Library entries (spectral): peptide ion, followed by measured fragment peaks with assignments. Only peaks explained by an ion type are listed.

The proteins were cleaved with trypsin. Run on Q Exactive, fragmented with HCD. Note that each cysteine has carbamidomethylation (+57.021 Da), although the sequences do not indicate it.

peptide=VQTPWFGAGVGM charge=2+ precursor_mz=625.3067
101.07 8 imm(Q)
104.05 14 imm(M)
120.08 27 imm(F)
129.07 6 int. GA
129.10 24 int. GV-28
150.06 53 y1
157.10 12 int. GV
159.09 9 imm(W)
171.11 5 int. TP-28
186.09 8 int. GAG
189.07 8 y2-18
199.11 3 int. TP
207.08 100 y2
211.11 10 b2-17
212.10 4 int. QT-18
214.12 5 int. GVG
228.13 43 b2
230.11 5 int. QT
256.15 10 int. PW-28
284.14 26 int. PW
285.16 29 int. GAGV
306.15 10 y3
311.17 4 b3-18
329.18 20 b3
333.16 5 int. FGAG
345.16 7 y4-18
363.17 9 y4
385.19 6 int. TPW
431.21 16 int. PWF
488.23 7 int. PWFG
491.23 17 y6
532.25 5 int. TPWF
594.30 4 b5-18
612.32 6 b5
638.30 9 y7
731.39 5 a6
741.37 13 b6-18
759.38 8 b6
798.40 7 b7-18
816.40 10 b7
869.43 5 b8-18
887.43 5 b8
921.42 5 y9
926.45 14 b9-18
944.46 17 b9
1025.52 5 b10-18
P(correct): 99%

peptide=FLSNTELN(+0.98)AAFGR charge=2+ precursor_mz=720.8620
120.08 69 imm(F)
175.12 5 y1
198.09 1 int. NT-18
201.12 3 int. LS
202.08 12 int. SN
213.09 2 int. TE-18
216.10 4 int. NT
231.10 2 int. TE
232.14 12 y2
233.16 100 a2
261.16 45 b2
285.12 5 int. SNT-18
303.13 9 int. SNT
315.17 1 int. LSN
327.13 1 int. NTE-18
330.18 3 b3-18
345.14 1 int. NTE
348.19 8 b3
379.21 13 y3
432.17 6 int. SNTE
444.22 3 b4-18
450.25 17 y4
462.23 1 b4
481.24 8 y9-18^2
521.28 61 y5
538.26 1 y10-18^2
538.76 2 y10-17^2
545.27 6 b5-18
563.28 4 b5
581.78 6 y11-18^2
582.27 9 y11-17^2
619.28 4 y6-17
636.31 77 y6
674.31 4 b6-18
675.30 4 b6-17
692.32 3 b6
711.85 3 precursor-18^2
712.35 4 precursor-17^2
749.39 56 y7
787.39 1 b7-18
788.38 3 b7-17
860.42 3 y8-18
878.44 41 y8
979.48 26 y9
1075.51 1 y10-18
1076.51 5 y10-17
1093.53 21 y10
1162.56 7 y11-18
1163.53 16 y11-17
1180.56 67 y11
P(correct): 99%

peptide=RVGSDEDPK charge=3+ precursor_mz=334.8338
70.07 36 imm(P)
72.08 18 imm(V)
74.06 4 y1^2
84.05 23 imm(E-18)
84.08 31 imm(K-17)
88.04 40 imm(D)
101.11 6 imm(K)
102.06 27 imm(E)
112.09 9 imm(R-17)
117.07 3 int. GS-28
120.08 9 b2-17^2
127.05 11 int. GS-18
129.10 42 y1-18
129.11 2 a1
130.09 13 y1-17
145.06 6 int. GS
147.11 33 y1
185.06 3 int. SD-18
191.61 3 b4-18^2
203.07 1 int. SD
217.08 4 int. DE-28
226.15 15 y2-18
227.07 6 int. DE-18
228.18 11 a2
244.17 100 y2
245.08 4 int. DE
249.13 1 b5-18^2
256.18 20 b2
285.20 5 a3
313.20 31 b3
359.20 5 y3
360.10 1 int. DED
372.24 6 a4
382.22 16 b4-18
400.23 11 b4
470.22 3 y4-18
488.24 6 y4
497.25 13 b5-18
515.26 22 b5
603.26 4 y5
626.29 4 b6-18
644.30 4 b6
P(correct): 99%

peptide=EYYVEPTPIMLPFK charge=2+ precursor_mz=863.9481
120.08 56 imm(F)
129.10 6 y1-18
136.08 74 imm(Y)
147.11 6 y1
265.12 41 a2
275.10 10 b2-18
293.11 54 b2
342.18 6 int. PIM
391.23 32 y3
392.18 13 int. YVE
438.17 30 b3-18
455.27 7 int. PIML
456.18 38 b3
504.32 12 y4
537.23 7 b4-18
540.28 8 int. PTPIM
555.24 9 b4
635.36 17 y5
653.37 20 int. PTPIML
845.50 23 y7
1043.60 100 y9
1154.63 16 y10-18
1172.64 34 y10
1271.71 20 y11
P(correct): 99%

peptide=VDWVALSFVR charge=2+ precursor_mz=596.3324
86.10 100 imm(L/I)
120.08 35 imm(F)
143.12 6 int. VA-28
157.13 6 int. AL-28
158.09 5 y1-17
159.09 86 imm(W)
171.11 7 int. VA
173.13 14 int. LS-28
175.12 24 y1
185.13 6 int. AL
187.11 10 a2
201.12 10 int. LS
215.10 11 b2
257.16 5 y2-17
258.16 22 int. WV-28
286.16 6 int. WV
302.11 10 int. DW
401.18 32 b3
421.26 6 y3
500.24 4 b4
621.37 28 y5
692.41 100 y6
791.48 41 y7
977.55 17 y8
1092.58 8 y9
P(correct): 99%

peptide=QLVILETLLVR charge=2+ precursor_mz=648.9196
101.07 10 a1
102.06 10 imm(E)
175.12 24 y1
185.16 12 int. LV-28
197.13 23 int. TL-18
199.18 10 int. IL-28
213.16 10 int. LV
214.15 55 a2
215.14 6 int. TL
224.14 35 b2-18
225.12 8 b2-17
227.18 8 int. IL
242.15 53 b2
243.13 5 int. LE
274.19 8 y2
323.21 25 b3-18
324.19 20 b3-17
326.24 3 int. LVI
341.22 43 b3
387.27 10 y3
436.29 11 b4-18
437.28 19 b4-17
454.30 9 b4
500.36 8 y4
549.38 4 b5-18
550.36 4 b5-17
601.40 31 y5
639.91 88 precursor-18^2
712.43 3 y6-18
730.45 72 y6
843.53 100 y7
956.61 89 y8
1055.68 76 y9
1168.78 3 y10
P(correct): 99%